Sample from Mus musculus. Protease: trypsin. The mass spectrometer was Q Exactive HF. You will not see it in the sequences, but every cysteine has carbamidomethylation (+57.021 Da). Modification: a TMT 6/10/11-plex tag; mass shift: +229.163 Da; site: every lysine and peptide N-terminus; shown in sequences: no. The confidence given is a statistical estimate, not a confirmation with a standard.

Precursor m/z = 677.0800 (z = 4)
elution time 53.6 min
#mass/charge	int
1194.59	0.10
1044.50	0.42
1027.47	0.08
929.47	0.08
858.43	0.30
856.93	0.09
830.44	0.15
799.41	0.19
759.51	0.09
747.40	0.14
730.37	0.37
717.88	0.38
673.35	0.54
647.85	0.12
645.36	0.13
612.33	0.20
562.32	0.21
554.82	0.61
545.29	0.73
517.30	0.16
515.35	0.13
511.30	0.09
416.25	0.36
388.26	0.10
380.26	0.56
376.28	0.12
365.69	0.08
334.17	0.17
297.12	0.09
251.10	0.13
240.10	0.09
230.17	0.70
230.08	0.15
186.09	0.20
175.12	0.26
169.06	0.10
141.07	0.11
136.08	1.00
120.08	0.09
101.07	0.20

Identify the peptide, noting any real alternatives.
1. WEQGQADYM[Oxidation]GADSFDNIKR, probability 90%

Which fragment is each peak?
175.12 [y1], 759.51 [y4], 380.26 [y4++], 511.30 [y6++], 554.82 [y7++], 612.33 [y8++], 647.85 [y9++], 416.25 [b1], 545.29 [b2], 673.35 [b3], 730.37 [b4], 858.43 [b5], 929.47 [b6], 1044.50 [b7], 515.35 [y2-NH3], 1027.47 [b7-NH3], 388.26 [a1], 517.30 [a2], 645.36 [a3], 830.44 [a5], 186.09 [internal QG], 101.07 [imm Q], 120.08 [imm F], 136.08 [imm Y], 230.17 [cleaved tag]

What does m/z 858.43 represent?
For m/z 858.43, the assignment is b5: the first 5 residues (WEQGQ), charge 1+.